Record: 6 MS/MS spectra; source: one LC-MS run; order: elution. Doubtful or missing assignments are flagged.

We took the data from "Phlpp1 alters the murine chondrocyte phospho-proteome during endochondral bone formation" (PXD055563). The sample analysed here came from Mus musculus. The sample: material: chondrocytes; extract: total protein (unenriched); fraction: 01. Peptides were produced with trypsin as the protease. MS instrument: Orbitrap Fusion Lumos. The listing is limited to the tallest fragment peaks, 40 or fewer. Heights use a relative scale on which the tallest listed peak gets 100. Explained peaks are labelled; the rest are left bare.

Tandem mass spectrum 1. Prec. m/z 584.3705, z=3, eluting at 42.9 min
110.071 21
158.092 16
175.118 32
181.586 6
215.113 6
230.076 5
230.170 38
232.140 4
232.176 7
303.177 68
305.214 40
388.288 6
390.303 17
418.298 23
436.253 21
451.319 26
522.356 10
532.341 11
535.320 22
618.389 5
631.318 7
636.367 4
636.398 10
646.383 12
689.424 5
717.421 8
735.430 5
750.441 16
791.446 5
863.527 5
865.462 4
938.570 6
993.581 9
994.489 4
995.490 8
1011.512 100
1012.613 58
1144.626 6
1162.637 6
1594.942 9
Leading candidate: unidentified
Observed mass: 1750.090 Da

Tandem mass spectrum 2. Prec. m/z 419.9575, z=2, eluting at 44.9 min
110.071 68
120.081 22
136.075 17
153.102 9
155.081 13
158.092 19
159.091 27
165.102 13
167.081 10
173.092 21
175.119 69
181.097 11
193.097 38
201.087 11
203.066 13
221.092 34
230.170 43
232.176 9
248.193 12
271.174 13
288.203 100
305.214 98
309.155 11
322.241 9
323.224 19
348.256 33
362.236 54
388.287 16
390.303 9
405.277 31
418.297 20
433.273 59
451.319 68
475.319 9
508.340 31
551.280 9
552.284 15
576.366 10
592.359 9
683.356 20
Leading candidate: unidentified
Observed mass: 837.900 Da

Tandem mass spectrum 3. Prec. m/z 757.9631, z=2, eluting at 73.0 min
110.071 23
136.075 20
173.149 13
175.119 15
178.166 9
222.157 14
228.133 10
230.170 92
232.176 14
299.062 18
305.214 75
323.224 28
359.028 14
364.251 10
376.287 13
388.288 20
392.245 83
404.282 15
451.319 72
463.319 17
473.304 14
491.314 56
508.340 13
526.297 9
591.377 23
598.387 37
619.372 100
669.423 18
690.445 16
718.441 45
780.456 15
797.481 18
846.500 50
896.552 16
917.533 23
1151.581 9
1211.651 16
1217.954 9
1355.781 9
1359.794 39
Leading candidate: unknown
Observed mass: 1513.912 Da

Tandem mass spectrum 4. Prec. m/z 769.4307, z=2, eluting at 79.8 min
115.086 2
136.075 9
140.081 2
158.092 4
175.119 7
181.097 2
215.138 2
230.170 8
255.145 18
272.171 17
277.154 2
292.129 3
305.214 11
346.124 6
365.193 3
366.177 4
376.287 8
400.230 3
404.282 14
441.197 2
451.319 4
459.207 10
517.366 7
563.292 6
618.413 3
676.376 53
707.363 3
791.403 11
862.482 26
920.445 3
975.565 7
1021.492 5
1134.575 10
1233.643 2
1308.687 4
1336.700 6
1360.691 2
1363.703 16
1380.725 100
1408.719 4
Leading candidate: unidentified
Observed mass: 1536.847 Da

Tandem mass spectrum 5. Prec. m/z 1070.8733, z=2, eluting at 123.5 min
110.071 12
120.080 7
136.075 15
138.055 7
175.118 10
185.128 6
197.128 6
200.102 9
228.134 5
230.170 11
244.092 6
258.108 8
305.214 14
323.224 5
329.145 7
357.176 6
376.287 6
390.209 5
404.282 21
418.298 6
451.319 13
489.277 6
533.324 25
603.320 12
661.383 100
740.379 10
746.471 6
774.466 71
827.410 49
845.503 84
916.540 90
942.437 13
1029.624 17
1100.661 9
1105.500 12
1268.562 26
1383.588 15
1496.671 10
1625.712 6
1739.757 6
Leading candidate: unassigned
Observed mass: 2139.732 Da

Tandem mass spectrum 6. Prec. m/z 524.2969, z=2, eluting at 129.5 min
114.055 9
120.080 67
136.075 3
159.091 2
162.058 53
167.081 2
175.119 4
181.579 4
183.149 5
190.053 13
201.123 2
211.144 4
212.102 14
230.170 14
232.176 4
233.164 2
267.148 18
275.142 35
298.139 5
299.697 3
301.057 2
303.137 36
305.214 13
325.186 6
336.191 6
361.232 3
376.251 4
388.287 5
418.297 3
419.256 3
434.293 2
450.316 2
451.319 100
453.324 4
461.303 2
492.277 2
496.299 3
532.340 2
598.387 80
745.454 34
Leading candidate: unknown
Observed mass: 1046.579 Da